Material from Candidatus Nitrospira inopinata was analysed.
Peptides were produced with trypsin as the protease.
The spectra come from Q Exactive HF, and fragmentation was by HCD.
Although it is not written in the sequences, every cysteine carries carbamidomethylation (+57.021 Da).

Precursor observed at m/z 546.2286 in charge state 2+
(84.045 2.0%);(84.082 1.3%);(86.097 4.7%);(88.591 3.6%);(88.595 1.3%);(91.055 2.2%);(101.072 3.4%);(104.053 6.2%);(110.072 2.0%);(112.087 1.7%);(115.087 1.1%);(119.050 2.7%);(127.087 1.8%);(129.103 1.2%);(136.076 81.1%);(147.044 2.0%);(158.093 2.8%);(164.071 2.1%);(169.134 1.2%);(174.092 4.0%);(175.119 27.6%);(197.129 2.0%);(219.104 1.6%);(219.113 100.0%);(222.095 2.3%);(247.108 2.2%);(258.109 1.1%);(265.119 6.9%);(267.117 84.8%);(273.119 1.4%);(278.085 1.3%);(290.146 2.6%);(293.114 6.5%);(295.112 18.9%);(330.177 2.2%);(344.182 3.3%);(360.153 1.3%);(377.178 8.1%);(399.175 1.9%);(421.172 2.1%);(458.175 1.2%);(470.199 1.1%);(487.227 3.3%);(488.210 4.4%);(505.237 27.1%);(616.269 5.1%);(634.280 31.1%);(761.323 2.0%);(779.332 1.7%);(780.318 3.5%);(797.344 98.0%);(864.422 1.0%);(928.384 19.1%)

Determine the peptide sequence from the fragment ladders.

For the precursor at m/z 546.2286 in charge state 2+, the neutral mass is 1090.443 Da.

y-ion ladder, read starting at the C-terminus, from H2O plus a proton (19.018):
y1 175.119: +156.101 = R
y2 290.146: +115.027 = D
y3 377.178: +87.032 = S
y4 505.237: +128.059 = Q
y5 634.280: +129.043 = E
y6 797.344: +163.064 = Y
y7 928.384: +131.040 = M
MH+ minus the last y ion: 163.07 = Y

b series | from N-terminus | start H+ (1.007):
b2 295.112: +294.105 = possibly F + M(+15.99), or M + Y (order not shown)
b3 458.175: +163.063 = Y

The peptide that matches is YMYEQSDR, with a calculated mass of 1090.439 Da.

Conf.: 0.99
Assigned peaks:
imm E-H2O	84.045
imm Q	101.072
imm M	104.053
imm R-NH3	112.087
imm Y	136.076
y1-NH3	158.093
y1	175.119
internal EQ	258.109
internal YE-CO	265.119
a2	267.117
y2-NH3	273.119
y2	290.146
internal YE	293.114
b2	295.112
y3-NH3	360.153
y3	377.178
y6++	399.175
internal YEQ	421.172
b3	458.175
y4-H2O	487.227
y4-NH3	488.210
y4	505.237
y5-H2O	616.269
y5	634.280
y6-H2O	779.332
y6-NH3	780.318
y6	797.344
y7	928.384